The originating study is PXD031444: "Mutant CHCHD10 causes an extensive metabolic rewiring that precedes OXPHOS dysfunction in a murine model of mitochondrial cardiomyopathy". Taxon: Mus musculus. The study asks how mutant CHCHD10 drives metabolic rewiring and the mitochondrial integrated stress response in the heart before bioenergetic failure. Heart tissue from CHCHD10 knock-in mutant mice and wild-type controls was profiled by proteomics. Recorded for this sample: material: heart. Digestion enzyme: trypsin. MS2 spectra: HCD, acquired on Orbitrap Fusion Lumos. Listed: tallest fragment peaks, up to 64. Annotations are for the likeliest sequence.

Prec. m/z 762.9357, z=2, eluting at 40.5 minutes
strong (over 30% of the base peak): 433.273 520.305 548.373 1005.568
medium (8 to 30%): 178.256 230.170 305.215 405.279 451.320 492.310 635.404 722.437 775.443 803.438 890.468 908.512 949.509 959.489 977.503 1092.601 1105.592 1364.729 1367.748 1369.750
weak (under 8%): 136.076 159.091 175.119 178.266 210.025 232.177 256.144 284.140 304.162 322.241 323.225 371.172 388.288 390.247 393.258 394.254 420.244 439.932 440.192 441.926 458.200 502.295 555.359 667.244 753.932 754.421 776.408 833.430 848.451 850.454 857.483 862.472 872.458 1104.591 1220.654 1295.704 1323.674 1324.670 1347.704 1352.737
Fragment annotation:
m/z 159.091: W immonium
m/z 256.144: internal-PW-CO
m/z 284.140: internal-PW
m/z 305.215: cleaved tag
m/z 371.172: internal-SPW
m/z 405.279: a1
m/z 433.273: b1
m/z 451.320: y1
m/z 458.200: internal-SPWS
m/z 492.310: a2
m/z 502.295: b2-H2O
m/z 520.305: b2
m/z 548.373: y2
m/z 635.404: y3
m/z 722.437: y4
m/z 753.932: prec-H2O(2+)
m/z 754.421: prec-NH3(2+)
m/z 775.443: a4
m/z 803.438: b4
m/z 862.472: a5
m/z 872.458: b5-H2O
m/z 890.468: b5
m/z 908.512: y5
m/z 949.509: a6
m/z 959.489: b6-H2O
m/z 977.503: b6
m/z 1005.568: y6
m/z 1092.601: y7
Peptide: [TMTpro]-QSPWSSPK[TMTpro] - 0.99
Elemental formula: C57[13C]14H111N13[15N]4O19 | Share of listed intensity explained: 71% | Bonds covered: 7 of 7 | Taxon: Mus musculus